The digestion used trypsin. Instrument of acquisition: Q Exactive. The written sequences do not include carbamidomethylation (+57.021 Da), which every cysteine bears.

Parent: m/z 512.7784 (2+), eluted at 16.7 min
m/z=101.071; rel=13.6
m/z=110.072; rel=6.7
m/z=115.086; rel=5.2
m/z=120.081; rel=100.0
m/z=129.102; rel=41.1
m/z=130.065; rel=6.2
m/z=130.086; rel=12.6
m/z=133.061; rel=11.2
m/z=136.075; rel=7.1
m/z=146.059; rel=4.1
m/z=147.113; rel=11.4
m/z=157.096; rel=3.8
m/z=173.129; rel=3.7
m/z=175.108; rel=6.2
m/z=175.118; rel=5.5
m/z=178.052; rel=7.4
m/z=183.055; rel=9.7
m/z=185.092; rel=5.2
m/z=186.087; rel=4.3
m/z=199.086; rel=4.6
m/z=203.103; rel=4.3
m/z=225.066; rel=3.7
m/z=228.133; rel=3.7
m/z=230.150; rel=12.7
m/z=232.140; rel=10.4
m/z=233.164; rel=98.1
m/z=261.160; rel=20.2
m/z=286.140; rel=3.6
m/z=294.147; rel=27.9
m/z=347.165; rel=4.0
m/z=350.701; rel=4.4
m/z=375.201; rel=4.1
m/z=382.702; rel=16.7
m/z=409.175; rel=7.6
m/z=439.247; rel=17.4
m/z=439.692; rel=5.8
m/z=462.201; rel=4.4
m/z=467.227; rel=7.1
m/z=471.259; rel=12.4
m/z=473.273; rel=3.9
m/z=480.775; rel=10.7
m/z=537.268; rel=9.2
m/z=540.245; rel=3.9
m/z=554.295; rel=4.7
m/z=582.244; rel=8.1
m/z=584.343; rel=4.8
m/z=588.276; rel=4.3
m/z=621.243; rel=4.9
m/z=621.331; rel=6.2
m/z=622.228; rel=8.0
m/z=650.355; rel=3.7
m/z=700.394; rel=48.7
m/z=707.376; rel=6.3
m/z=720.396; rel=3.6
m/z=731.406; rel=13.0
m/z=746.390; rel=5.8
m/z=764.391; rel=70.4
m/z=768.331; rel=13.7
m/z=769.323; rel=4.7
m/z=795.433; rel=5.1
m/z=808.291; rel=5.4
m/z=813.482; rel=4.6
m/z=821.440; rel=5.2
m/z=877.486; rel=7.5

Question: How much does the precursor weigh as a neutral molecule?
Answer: It comes to 1023.542 Da, via (m/z − 1.00728) × 2.

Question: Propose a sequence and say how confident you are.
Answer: FLGGIKDM[Oxidation]K (confidence 99%)

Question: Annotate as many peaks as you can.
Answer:
| m/z | ion |
|---|---|
| 147.11 | y1 +K |
| 294.15 | y2 +M[Oxidation] |
| 409.18 | y3 +D |
| 537.27 | y4 +K |
| 650.36 | y5 +I |
| 707.38 | y6 +G |
| 764.39 | y7 +G |
| 382.70 | y7 2+ |
| 877.49 | y8 +L |
| 439.25 | y8 2+ |
| 261.16 | b2 +FL |
| 375.20 | b4 +GG |
| 731.41 | b7 +IKD |
| 129.10 | y1-H2O |
| 130.09 | y1-NH3 |
| 230.15 | y2-CH4SO |
| 473.27 | y4-CH4SO |
| 746.39 | y7-H2O |
| 350.70 | y7-CH4SO 2+ |
| 813.48 | y8-CH4SO |
| 233.16 | a2 |
| 228.13 | internal-LGG |
| 120.08 | immonium F |

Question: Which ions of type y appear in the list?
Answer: y1, y2, y3, y4, y5, y6, y7 and y8.

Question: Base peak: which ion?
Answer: m/z 120.081 is identified as immonium F, representing the immonium ion of phenylalanine.